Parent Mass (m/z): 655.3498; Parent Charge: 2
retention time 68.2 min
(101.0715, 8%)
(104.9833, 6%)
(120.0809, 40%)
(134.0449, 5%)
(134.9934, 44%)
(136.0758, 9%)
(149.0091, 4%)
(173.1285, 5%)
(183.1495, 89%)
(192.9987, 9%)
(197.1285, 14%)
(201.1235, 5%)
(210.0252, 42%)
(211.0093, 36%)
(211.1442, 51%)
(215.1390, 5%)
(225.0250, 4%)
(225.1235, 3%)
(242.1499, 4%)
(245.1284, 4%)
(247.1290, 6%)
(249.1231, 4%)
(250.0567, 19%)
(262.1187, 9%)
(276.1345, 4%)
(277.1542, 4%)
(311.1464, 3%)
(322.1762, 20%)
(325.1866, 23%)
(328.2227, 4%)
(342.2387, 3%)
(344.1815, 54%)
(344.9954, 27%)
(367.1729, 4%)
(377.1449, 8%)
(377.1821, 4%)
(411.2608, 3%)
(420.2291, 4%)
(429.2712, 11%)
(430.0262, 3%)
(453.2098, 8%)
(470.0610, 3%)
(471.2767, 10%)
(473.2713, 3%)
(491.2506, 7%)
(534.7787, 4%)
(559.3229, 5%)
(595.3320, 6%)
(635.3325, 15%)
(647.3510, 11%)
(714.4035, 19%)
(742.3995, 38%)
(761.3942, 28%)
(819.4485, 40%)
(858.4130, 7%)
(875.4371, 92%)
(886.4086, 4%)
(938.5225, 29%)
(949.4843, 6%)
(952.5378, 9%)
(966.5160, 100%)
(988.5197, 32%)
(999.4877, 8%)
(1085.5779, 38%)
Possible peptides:
- [Gln->pyro-Glu]-QIPLNNRFPID (confidence 0.99)
Calculated mass: 1308.6826 Da
Precursor error: +1.8 ppm
Matched intensity: 67%
Backbone bonds with an ion: 9 of 10
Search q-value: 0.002
Protein's organism: Tenebrio molitor
Annotation: 101.0715 (imm. Q); 120.0809 (imm. F); 134.0449 (y1); 183.1495 (int. IP-CO); 197.1285 (a2); 211.1442 (int. IP); 225.1235 (b2); 245.1284 (int. FP); 247.1290 (y2); 322.1762 (b3); 325.1866 (int. PLN); 344.1815 (y3); 491.2506 (y4); 534.7787 (y9-NH3^2); 595.3320 (int. PLNNR); 647.3510 (y5); 742.3995 (int. PLNNRF); 761.3942 (y6); 819.4485 (b7); 858.4130 (y7-NH3); 875.4371 (y7); 938.5225 (a8); 949.4843 (b8-NH3); 966.5160 (b8); 988.5197 (y8); 1085.5779 (y9)

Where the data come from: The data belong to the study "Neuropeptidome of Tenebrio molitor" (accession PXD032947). Derived from Tenebrio molitor. Prep note: protease digestion skipped. Instrument used: Q Exactive.